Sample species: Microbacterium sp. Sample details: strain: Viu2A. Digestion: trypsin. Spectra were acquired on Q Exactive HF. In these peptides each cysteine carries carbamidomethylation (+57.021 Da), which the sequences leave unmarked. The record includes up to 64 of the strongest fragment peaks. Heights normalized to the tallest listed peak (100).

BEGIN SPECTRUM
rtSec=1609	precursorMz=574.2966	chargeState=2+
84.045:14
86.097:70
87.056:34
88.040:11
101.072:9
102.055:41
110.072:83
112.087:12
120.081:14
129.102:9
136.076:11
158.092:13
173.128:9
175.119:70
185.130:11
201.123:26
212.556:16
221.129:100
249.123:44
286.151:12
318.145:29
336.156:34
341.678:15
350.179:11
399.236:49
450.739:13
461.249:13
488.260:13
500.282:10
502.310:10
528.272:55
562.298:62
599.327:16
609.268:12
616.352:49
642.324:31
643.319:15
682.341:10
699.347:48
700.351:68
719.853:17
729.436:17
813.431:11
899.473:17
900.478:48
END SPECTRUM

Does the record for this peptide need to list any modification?
Negative.

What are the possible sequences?
TFSIHTSGAAR
Conf.: very high, 99%
Lower-ranked matches: -

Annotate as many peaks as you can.
175.119 y1
461.249 y5
562.298 y6
699.347 y7
350.179 y7^2
899.473 y9
249.123 b2
336.156 b3
158.092 y1-NH3
318.145 b3-H2O
221.129 a2
173.128 int. SI-CO
201.123 int. SI
86.097 imm. L/I
110.072 imm. H
112.087 imm. R-NH3
120.081 imm. F

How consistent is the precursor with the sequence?
+0.4 ppm, based on a calculated m/z of 574.2964.

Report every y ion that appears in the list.
y1, y5, y6, y7 and y9.